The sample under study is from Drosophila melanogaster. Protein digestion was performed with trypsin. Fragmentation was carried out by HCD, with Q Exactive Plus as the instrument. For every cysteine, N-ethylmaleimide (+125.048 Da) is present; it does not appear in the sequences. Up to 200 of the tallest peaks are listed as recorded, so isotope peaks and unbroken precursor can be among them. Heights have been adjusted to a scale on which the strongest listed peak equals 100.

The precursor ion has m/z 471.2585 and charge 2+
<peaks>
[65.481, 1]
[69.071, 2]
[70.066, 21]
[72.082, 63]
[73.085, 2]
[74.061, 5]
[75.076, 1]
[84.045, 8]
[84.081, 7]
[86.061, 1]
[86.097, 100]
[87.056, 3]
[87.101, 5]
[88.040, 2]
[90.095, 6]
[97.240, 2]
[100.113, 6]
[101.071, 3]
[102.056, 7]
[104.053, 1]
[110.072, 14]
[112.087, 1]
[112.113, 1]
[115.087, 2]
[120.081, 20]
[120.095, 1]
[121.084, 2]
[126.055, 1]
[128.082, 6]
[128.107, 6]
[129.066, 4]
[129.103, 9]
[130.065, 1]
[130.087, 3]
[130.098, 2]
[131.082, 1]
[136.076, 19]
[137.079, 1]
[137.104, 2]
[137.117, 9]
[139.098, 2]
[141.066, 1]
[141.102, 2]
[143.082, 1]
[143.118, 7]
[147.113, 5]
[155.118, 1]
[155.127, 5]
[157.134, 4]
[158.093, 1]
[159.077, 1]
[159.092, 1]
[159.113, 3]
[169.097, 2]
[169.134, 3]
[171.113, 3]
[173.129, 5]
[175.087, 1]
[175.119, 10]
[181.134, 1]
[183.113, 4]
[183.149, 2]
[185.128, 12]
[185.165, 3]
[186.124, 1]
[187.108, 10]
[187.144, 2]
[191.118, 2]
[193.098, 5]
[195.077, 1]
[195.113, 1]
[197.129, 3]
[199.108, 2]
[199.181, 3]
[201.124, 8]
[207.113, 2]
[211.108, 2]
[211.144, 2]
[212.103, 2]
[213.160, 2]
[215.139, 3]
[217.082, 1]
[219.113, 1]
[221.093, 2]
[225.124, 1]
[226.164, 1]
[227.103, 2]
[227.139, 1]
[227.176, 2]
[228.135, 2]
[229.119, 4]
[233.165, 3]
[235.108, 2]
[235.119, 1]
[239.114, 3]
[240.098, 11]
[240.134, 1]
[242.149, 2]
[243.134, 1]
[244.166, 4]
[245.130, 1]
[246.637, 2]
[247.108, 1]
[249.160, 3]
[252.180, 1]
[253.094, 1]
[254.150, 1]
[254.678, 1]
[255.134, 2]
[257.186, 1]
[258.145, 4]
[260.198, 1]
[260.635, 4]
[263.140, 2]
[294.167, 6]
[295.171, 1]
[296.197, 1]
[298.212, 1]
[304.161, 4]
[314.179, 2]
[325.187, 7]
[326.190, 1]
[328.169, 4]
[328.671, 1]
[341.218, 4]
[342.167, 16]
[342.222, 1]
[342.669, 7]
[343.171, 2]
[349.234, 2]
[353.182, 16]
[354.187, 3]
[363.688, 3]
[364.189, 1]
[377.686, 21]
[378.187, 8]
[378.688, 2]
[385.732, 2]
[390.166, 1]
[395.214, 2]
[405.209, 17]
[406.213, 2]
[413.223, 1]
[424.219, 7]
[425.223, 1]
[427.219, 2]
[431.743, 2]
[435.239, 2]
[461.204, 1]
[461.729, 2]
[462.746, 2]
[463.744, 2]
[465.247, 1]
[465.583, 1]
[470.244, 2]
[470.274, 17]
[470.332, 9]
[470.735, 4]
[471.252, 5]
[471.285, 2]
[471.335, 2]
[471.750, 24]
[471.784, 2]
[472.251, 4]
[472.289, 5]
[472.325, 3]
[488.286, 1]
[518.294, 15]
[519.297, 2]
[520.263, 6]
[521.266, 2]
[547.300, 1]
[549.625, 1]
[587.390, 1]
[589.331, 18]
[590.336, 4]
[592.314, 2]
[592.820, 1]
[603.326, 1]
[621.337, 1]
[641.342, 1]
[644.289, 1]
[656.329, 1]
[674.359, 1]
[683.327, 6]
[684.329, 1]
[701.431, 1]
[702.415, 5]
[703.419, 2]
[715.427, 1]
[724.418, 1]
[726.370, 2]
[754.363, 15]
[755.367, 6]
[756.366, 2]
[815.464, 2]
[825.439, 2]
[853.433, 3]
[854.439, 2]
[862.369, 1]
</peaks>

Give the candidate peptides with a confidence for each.
* [Gln->pyro-Glu]-QQIALTER 0.99

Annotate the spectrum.
74.061 -> imm. T; 84.045 -> a1; 86.097 -> imm. L/I; 87.101 -> imm. L/I 13C; 101.071 -> imm. Q; 102.056 -> imm. E; 112.087 -> imm. R-17; 158.093 -> y1-17; 175.119 -> y1; 212.103 -> a2; 240.098 -> b2; 298.212 -> internal IAL; 304.161 -> y2; 325.187 -> a3; 326.190 -> a3 13C; 353.182 -> b3; 354.187 -> b3 13C; 405.209 -> y3; 406.213 -> y3 13C; 424.219 -> b4; 425.223 -> b4 13C; 462.746 -> precursor-17^2; 518.294 -> y4; 519.297 -> y4 13C; 589.331 -> y5; 590.336 -> y5 13C; 702.415 -> y6; 703.419 -> y6 13C

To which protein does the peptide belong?
Nuclear pore complex protein Nup58 (Nup58, Q9VDV3), residues 429 to 436.